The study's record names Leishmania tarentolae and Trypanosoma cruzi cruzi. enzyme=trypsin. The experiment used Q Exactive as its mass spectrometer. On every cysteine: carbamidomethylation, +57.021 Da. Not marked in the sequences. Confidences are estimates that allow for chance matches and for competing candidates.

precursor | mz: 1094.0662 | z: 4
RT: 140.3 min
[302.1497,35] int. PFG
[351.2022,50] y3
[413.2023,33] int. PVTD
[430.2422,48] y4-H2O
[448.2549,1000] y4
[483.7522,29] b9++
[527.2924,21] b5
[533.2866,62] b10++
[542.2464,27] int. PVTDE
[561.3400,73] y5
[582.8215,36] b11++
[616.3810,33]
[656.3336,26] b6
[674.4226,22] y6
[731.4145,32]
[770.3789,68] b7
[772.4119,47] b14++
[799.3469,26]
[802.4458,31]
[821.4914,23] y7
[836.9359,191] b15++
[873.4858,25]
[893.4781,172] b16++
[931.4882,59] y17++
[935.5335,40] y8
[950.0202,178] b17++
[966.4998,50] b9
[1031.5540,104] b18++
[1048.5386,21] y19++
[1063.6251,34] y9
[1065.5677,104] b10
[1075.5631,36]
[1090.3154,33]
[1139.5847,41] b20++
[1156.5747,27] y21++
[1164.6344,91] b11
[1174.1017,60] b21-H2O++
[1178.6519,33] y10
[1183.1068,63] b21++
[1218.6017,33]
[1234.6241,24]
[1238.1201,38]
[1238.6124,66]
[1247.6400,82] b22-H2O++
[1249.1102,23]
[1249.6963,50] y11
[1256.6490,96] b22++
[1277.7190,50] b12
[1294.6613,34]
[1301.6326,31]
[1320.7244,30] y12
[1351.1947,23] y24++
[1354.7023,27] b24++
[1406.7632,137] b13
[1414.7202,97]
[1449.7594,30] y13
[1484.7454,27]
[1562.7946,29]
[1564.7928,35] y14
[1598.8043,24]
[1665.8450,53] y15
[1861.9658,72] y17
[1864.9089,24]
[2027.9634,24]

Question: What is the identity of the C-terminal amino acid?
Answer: That is lysine (K).

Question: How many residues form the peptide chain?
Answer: Residues: 39.

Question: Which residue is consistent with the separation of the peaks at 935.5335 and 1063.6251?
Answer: Observed difference: 128.0916. Matching residue: lysine (K). Residue mass: 128.0950.

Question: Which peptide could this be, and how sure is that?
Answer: AAIRDENPVVVLEHELLYSESFPVTDEAADKNFLIPFGK
Probability: 99%

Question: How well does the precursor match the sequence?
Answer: +2.1 ppm, based on a calculated m/z of 1094.0640.